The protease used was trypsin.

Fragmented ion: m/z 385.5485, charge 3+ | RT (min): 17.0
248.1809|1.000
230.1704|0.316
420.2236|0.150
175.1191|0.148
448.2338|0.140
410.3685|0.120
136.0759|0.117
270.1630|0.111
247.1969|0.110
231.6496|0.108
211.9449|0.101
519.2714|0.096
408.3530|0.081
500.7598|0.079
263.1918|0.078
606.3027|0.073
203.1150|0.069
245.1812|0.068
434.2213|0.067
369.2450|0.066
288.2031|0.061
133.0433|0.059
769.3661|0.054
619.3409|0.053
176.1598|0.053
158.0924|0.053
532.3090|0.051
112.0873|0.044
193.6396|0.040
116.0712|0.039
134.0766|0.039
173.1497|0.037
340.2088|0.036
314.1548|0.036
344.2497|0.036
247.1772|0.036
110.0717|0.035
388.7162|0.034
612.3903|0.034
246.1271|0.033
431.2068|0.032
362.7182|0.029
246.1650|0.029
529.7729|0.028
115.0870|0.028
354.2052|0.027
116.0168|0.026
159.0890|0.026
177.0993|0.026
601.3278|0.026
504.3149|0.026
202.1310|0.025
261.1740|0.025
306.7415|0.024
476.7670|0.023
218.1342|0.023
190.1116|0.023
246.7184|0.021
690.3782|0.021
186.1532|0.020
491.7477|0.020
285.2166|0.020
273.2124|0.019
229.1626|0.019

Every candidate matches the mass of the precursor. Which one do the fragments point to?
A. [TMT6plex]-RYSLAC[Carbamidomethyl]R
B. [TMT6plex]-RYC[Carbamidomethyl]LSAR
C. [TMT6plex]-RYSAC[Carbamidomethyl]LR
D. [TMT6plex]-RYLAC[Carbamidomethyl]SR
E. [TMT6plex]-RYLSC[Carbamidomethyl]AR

C: [TMT6plex]-RYSAC[Carbamidomethyl]LR.

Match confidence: confident
Explained peaks:
| m/z | ion |
|---|---|
| 175.1191 | y1 |
| 288.2031 | y2 |
| 448.2338 | y3 |
| 519.2714 | y4 |
| 606.3027 | y5 |
| 769.3661 | y6 |
| 193.6396 | b1^2 |
| 354.2052 | b4^2 |
| 434.2213 | b5^2 |
| 158.0924 | y1-NH3 |
| 431.2068 | y3-NH3 |
| 532.3090 | b2-NH3 |
| 619.3409 | b3-NH3 |
| 690.3782 | b4-NH3 |
| 112.0873 | imm(R-NH3) |
| 133.0433 | imm(C(cam)) |
| 136.0759 | imm(Y) |
| 230.1704 | tag ion |